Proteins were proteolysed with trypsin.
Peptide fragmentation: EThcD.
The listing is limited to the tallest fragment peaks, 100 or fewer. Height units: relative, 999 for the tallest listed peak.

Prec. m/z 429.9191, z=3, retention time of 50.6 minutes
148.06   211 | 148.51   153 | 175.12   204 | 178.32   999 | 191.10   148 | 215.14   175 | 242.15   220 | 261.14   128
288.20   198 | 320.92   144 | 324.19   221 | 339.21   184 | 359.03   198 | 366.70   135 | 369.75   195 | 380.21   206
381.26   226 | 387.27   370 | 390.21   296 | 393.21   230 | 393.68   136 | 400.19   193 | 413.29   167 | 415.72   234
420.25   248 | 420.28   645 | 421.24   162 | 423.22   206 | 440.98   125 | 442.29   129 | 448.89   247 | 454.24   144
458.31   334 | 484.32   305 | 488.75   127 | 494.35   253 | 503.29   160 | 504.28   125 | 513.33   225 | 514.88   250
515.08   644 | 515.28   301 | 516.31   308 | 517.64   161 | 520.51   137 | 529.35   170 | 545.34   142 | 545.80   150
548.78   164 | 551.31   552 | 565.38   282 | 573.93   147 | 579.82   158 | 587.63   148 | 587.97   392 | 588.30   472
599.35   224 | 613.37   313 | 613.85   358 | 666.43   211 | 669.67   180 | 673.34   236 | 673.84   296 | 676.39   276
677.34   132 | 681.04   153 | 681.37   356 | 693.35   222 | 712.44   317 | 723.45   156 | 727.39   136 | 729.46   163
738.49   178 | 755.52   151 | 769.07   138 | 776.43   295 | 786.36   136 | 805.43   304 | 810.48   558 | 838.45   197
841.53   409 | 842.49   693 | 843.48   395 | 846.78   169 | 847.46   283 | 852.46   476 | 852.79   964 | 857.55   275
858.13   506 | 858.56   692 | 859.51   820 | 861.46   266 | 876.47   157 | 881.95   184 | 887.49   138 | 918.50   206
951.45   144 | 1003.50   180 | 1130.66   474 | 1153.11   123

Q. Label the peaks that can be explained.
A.
y1: 175.12
y3: 387.27
y4: 458.31
y5: 529.35
z4: 442.29
z5: 513.33
z6: 676.39
z7: 805.43
z8: 876.47
z10^2: 551.31
z11^2: 579.82
b7^2: 380.21
b8^2: 415.72
c4: 413.29
c5: 484.32
c6: 613.37
c7: 776.43
c8: 847.46
c9: 918.50
c11: 1130.66

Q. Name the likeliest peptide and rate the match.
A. LGKPAEYAALVR
Probability: 99%